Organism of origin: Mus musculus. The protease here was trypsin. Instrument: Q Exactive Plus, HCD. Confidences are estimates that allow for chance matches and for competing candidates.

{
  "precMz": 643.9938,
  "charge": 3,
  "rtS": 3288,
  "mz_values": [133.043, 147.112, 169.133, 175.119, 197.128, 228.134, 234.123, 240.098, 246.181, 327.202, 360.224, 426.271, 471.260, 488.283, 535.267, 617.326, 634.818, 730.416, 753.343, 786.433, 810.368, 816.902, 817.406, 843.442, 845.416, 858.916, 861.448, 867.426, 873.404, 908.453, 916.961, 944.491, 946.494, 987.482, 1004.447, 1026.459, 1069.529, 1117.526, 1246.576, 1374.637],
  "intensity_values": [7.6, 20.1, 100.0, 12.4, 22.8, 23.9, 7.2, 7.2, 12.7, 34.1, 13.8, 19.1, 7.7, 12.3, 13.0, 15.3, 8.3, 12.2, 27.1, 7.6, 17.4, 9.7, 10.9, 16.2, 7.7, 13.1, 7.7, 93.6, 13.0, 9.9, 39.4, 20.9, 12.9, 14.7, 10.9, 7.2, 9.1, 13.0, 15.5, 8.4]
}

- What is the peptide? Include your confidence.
  PVTSRPQSSEMLEQNVK (confidence 0.99)

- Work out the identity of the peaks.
  y1 147.112 | a2 169.133 | b2 197.128 | y2 246.181 | y3 360.224 | y4-NH3 471.260 | y4 488.283 | b10++ 535.267 | y5 617.326 | y14++ 816.902 | y14++ isotope 817.406 | y7-H2O 843.442 | y15-NH3++ 858.916 | y7 861.448 | y15++ 867.426 | y16-NH3++ 908.453 | y16++ 916.961 | b10 1069.529

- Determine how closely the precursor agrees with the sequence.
  Theoretical m/z = 643.9948, thus error = -1.6 ppm.